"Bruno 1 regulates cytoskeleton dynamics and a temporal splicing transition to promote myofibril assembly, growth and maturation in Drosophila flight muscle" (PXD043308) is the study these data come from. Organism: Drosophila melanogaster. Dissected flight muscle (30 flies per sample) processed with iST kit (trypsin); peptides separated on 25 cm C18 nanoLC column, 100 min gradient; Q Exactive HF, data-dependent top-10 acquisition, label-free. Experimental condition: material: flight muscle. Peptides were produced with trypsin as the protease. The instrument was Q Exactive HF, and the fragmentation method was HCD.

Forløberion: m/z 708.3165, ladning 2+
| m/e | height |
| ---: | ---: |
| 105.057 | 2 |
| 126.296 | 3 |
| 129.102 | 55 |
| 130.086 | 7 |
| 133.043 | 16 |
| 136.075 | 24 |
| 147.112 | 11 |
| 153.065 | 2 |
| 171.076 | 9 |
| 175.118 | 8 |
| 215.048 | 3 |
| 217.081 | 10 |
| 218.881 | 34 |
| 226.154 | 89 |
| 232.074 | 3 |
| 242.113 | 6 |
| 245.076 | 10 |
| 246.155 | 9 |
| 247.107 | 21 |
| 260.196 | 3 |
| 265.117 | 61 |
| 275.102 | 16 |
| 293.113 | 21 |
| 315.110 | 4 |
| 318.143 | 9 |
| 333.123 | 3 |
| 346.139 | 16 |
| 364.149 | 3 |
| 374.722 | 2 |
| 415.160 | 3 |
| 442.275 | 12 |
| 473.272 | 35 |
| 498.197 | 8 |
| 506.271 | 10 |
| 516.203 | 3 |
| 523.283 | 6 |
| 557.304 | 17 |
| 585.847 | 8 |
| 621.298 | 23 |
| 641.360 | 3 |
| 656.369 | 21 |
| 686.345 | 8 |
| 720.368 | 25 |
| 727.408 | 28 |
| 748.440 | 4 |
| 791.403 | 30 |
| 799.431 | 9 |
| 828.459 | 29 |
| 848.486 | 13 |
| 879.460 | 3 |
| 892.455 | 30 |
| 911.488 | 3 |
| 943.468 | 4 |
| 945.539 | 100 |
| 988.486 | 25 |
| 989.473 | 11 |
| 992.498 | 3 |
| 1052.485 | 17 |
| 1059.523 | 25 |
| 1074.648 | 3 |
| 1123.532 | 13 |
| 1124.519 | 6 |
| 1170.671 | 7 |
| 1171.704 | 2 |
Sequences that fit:
- EYAC[+57.0215]TAVDM[+15.9949]IAR [confident, 99%]
Modified residues: carbamidomethylation on C4 and oxidation on M9
Formula: C58H94N16O21S2
Monoisotopic mass: 1414.6221 Da
Precursor error: -2.6 ppm
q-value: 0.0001
Protein: Glycerol-3-phosphate dehydrogenase (Gpo1, Q7K569)
Location: 538-549
Residues the ladder does not order: E1-Y2, M9-I10
Peaks accounted for:
- 175.12: y1
- 246.16: y2
- 506.27: y4
- 621.30: y5
- 720.37: y6
- 791.40: y7
- 892.46: y8
- 1052.49: y9
- 1123.53: y10
- 293.11: b2
- 364.15: b3
- 442.28: y4-CH4SO
- 557.30: y5-CH4SO
- 656.37: y6-CH4SO
- 727.41: y7-CH4SO
- 828.46: y8-CH4SO
- 988.49: y9-CH4SO
- 1059.52: y10-CH4SO
- 275.10: b2-H2O
- 346.14: b3-H2O
- 265.12: a2
- 315.11: internal AC[+57.0215]T-H2O
- 333.12: internal AC[+57.0215]T
- 133.04: imm C(cam)
- 136.08: imm Y